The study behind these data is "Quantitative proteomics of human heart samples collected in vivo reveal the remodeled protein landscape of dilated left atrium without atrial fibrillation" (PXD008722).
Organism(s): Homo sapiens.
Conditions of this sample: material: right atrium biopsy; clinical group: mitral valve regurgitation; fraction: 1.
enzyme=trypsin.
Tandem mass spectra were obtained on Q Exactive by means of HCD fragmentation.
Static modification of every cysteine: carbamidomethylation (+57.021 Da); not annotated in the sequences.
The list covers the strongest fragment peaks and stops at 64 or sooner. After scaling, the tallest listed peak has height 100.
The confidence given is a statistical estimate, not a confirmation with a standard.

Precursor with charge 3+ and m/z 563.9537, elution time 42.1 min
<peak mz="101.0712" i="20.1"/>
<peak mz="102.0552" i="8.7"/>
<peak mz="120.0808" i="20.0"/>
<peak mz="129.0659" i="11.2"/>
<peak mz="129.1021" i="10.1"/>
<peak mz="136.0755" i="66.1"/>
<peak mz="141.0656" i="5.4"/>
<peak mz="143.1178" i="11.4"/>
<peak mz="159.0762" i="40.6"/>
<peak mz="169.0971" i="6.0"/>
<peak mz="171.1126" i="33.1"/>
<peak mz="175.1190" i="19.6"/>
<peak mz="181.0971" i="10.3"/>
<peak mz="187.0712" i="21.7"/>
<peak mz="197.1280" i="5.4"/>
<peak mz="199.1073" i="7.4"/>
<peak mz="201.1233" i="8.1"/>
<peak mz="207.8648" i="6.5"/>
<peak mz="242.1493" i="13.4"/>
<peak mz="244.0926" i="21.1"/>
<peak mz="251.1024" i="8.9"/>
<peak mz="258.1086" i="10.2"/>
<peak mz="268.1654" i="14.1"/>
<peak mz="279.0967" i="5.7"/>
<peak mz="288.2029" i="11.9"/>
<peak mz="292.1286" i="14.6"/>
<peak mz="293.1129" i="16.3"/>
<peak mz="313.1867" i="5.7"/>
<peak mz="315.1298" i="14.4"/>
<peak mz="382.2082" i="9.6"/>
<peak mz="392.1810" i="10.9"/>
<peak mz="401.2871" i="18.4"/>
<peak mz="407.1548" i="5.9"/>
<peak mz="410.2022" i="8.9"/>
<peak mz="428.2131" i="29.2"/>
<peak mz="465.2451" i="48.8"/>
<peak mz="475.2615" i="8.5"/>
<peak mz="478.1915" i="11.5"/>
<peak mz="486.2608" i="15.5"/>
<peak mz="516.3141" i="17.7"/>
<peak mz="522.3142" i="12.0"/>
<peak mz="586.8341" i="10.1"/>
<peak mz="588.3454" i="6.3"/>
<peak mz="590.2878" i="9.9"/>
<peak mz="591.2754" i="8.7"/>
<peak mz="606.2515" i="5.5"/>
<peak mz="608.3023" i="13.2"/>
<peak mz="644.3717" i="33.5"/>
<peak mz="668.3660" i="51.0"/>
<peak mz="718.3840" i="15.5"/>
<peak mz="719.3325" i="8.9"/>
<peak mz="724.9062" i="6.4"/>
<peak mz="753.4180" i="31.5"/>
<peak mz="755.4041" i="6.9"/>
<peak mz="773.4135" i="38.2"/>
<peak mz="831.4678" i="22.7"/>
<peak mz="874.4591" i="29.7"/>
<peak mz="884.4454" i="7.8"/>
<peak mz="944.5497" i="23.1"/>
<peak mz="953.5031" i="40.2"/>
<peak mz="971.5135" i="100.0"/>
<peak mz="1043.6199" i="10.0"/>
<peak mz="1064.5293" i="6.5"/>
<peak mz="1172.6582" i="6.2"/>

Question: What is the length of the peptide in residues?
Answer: Peptide length = 15 residues.

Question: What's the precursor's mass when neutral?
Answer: Subtract 1.00728 from the m/z and multiply the result by 3: 1688.839 Da.

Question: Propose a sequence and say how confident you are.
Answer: IGAADYQPTEQDILR
Estimated probability: 99%

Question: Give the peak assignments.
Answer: 101.0712 Q immonium | 102.0552 E immonium | 129.0659 internal-GA | 136.0755 Y immonium | 143.1178 a2 | 159.0762 internal-AD-CO | 171.1126 b2 | 175.1190 y1 | 181.0971 internal-PT-H2O | 187.0712 internal-AD | 199.1073 internal-PT | 242.1493 b3 | 244.0926 internal-QD | 251.1024 internal-DY-CO | 258.1086 internal-EQ | 279.0967 internal-DY | 288.2029 y2 | 292.1286 internal-YQ | 313.1867 b4 | 315.1298 internal-GAAD | 401.2871 y3 | 407.1548 internal-DYQ | 410.2022 b5-H2O | 428.2131 b5 | 478.1915 internal-ADYQ | 486.2608 y8++ | 516.3141 y4 | 591.2754 b6 | 644.3717 y5 | 719.3325 b7 | 755.4041 y6-H2O | 773.4135 y6 | 874.4591 y7 | 953.5031 y8-H2O | 971.5135 y8

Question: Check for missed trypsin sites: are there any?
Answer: No missed cleavages.

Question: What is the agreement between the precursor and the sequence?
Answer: The computed m/z is 563.9529; the error is therefore +1.4 ppm.

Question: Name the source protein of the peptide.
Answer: Guanine nucleotide-binding protein G(o) subunit alpha (GNAO1, P09471), residues 163 to 177.

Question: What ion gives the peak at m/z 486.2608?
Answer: m/z 486.2608 is due to y8++, that is, the last 8 residues (PTEQDILR), charge 2+.